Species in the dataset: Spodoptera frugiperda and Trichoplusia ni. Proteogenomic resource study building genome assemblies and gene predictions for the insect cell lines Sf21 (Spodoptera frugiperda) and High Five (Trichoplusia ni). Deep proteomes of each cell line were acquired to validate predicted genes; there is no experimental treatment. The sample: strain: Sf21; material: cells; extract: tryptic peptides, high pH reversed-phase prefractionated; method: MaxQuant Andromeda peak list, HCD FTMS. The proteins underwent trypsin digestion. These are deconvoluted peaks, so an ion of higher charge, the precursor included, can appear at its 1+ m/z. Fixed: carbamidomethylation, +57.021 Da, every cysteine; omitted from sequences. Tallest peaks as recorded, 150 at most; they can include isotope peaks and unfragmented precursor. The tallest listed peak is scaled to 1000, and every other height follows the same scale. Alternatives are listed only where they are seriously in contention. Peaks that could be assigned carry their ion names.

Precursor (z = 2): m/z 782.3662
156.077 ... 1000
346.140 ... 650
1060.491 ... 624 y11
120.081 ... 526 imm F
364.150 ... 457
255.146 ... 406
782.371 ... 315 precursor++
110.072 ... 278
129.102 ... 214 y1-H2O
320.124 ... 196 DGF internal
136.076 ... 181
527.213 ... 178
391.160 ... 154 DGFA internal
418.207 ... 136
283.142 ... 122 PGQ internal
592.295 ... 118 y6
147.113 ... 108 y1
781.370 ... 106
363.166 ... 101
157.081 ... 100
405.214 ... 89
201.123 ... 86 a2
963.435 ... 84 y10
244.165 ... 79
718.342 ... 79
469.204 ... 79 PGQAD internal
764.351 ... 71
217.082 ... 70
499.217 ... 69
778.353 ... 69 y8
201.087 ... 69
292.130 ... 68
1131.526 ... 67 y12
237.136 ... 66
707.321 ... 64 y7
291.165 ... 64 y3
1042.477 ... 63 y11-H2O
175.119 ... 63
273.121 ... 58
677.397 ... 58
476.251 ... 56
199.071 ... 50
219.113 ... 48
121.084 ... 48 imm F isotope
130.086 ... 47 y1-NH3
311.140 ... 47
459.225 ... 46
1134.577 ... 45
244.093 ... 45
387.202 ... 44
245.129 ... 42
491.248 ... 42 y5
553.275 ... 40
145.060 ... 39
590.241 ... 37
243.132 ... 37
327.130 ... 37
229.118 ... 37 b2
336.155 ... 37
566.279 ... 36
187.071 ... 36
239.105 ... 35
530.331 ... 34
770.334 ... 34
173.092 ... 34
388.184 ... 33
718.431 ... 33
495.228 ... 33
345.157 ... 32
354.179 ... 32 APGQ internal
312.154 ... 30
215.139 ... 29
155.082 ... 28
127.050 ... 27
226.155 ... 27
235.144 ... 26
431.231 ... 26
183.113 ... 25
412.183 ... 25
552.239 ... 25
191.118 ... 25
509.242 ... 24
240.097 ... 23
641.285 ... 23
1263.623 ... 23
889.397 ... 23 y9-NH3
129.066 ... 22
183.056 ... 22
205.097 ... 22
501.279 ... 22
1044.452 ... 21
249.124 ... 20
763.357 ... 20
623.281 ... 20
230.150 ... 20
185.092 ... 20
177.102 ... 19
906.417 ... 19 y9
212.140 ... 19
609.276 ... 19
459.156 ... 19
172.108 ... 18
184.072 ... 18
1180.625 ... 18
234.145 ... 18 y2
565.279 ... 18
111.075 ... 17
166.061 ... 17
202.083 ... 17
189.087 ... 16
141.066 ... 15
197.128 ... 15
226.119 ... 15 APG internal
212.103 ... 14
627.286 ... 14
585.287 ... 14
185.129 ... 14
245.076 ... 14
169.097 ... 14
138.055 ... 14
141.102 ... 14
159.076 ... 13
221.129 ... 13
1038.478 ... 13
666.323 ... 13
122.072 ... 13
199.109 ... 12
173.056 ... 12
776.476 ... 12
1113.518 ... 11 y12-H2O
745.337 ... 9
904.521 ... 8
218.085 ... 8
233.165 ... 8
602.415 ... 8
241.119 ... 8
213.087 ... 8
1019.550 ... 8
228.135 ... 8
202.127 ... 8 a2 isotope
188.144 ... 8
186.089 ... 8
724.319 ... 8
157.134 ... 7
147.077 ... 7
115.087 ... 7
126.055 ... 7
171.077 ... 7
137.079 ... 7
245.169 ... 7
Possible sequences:
* LDGFAPGQADTAEGSK, probability 99%
Mods: none; Monoisotopic mass: 1562.7213 Da; Intensity explained: 33%; Backbone bonds with an ion: 12 of 15; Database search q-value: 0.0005; Residues whose order the peaks leave open: L1-D2, G3-F4, A12-E13